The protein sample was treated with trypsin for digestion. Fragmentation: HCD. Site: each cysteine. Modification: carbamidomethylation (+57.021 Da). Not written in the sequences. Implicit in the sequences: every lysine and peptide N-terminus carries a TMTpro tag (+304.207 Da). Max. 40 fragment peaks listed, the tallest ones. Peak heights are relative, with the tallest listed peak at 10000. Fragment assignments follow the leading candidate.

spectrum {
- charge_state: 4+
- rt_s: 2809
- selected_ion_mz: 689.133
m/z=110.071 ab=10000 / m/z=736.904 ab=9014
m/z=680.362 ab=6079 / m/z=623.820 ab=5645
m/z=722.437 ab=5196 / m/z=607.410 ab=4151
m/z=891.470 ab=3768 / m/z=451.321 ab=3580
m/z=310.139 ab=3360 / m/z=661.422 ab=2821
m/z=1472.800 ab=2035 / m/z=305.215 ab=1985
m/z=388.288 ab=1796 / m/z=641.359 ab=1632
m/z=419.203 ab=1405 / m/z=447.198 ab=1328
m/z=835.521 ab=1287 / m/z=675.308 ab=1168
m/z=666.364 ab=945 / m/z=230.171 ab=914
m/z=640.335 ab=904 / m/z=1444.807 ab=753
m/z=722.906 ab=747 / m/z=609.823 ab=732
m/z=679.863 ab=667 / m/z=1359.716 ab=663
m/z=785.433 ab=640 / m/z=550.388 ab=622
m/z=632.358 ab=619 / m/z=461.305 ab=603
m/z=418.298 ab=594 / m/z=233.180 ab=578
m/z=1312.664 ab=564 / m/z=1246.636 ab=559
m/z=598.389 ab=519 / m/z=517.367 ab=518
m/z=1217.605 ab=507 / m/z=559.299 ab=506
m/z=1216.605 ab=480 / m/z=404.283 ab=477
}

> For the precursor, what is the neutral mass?
2752.503 Da, calculated as (m/z − 1.00728) × 4.

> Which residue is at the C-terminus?
K (lysine).

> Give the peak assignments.
| m/z | ion |
|---|---|
| 451.321 | y1 |
| 550.388 | y2 |
| 607.410 | y3 |
| 722.437 | y4 |
| 835.521 | y5 |
| 641.359 | y9^2+ |
| 404.283 | b1 |
| 559.299 | b7^2+ |
| 1246.636 | b8 |
| 623.820 | b8^2+ |
| 1359.716 | b9 |
| 680.362 | b9^2+ |
| 1472.800 | b10 |
| 736.904 | b10^2+ |
| 785.433 | b11^2+ |
| 891.470 | b13^2+ |
| 640.335 | b14^3+ |
| 632.358 | y9-H2O^2+ |
| 1444.807 | a10 |
| 310.139 | internal PPD |
| 447.198 | internal PPDH |
| 675.308 | internal PPDHLN[+0.9840] |
| 110.071 | immonium H |
| 305.215 | intact tag |

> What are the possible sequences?
VANREENEILPPDHLN[+0.9840]GVK
How sure: 0.99
Competing matches: nothing close

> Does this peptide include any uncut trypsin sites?
Uncut after R4; total 1.

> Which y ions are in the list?
y1, y2, y3, y4, y5 and y9.

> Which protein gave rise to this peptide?
45 kDa calcium-binding protein (SDF4, Q9BRK5), residues 48 to 66.